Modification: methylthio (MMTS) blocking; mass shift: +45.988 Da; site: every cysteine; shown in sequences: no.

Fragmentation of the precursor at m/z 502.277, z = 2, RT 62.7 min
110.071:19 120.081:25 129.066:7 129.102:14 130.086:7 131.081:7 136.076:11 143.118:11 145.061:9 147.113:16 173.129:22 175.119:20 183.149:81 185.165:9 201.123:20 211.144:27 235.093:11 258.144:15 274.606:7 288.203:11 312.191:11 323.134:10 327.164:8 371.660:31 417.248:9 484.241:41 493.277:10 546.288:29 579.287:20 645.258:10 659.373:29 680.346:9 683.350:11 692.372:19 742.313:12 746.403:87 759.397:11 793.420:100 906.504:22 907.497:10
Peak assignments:
175.119,y1 +R
288.203,y2 +L
417.248,y3 +E
546.288,y4 +E
659.373,y5 +L
746.403,y6 +S
145.061,b2 +SG
258.144,b3 +L
327.164,b4-H2O
Leading candidate: SGLSLEELR - firm
Modified residues: none
Monoisotopic mass: 1002.5346 Da

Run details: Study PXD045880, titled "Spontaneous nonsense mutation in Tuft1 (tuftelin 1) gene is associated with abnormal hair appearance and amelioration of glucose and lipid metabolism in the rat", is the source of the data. Sampled organism(s): Rattus norvegicus. Recorded for this sample: strain: BXH6 recombinant inbred; material: liver; genotype: wild type. Peptides were produced with trypsin as the protease. Acquisition details: instrument Orbitrap Exploris 480, fragmentation HCD.